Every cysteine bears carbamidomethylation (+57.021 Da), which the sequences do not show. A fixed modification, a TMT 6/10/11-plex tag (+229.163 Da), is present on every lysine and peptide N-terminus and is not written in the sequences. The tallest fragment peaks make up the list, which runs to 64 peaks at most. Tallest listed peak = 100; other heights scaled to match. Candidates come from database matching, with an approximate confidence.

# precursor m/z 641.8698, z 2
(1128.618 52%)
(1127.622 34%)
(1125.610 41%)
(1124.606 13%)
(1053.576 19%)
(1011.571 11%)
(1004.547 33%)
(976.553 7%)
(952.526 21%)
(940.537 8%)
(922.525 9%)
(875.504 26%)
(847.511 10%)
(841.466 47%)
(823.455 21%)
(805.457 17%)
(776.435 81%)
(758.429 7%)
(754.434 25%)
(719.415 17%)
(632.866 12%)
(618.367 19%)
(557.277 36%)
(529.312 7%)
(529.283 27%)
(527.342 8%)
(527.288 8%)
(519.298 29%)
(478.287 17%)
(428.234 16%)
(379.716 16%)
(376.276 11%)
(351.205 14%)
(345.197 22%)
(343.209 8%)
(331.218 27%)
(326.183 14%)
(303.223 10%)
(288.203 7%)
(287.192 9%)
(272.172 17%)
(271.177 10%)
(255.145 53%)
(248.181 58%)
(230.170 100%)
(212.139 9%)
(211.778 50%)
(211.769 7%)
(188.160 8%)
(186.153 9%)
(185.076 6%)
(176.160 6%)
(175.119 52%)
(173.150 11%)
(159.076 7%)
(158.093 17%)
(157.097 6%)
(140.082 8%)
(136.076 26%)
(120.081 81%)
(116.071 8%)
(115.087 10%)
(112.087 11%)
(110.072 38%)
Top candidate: TFYLSVAPR
Certainty: 99%
Elemental formula: C58[13C]4H96N13[15N]O15
Error: -2.6 ppm
Share of listed intensity explained: 43%
Backbone bonds with an ion: 7 of 8
Source protein: Glucose-6-phosphate 1-dehydrogenase (zwf, P29686)
Position in protein: 133-141
Neutral mass: 1281.725 Da
Residues whose order the peaks leave open: Y3-L4
Peak assignments:
112.087: Imm-R-NH3
120.081: Imm-F
136.076: Imm-Y
158.093: y1-NH3
175.119: y1
230.170: cleaved tag
255.145: y2-NH3
272.172: y2
303.223: a1
326.183: y3-NH3
331.218: b1
343.209: y3
478.287: b2
529.312: y5
632.866: p-H2O 2+
754.434: b4
805.457: y7
823.455: b5-H2O
841.466: b5
922.525: b6-H2O
940.537: b6
952.526: y8
1011.571: b7

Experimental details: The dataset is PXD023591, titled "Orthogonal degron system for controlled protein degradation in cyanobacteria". Sample species: Synechococcus elongatus PCC 7942 = FACHB-805. Conditions of this sample: strain: PCC 7942; method: TMT labelling, nanoLC-MS/MS Q Exactive HF-X, HCD DDA; mixed conditions: uninduced, 2 h induced, 4 h induced degron system (3 replicates each). Digestion of the proteins employed trypsin.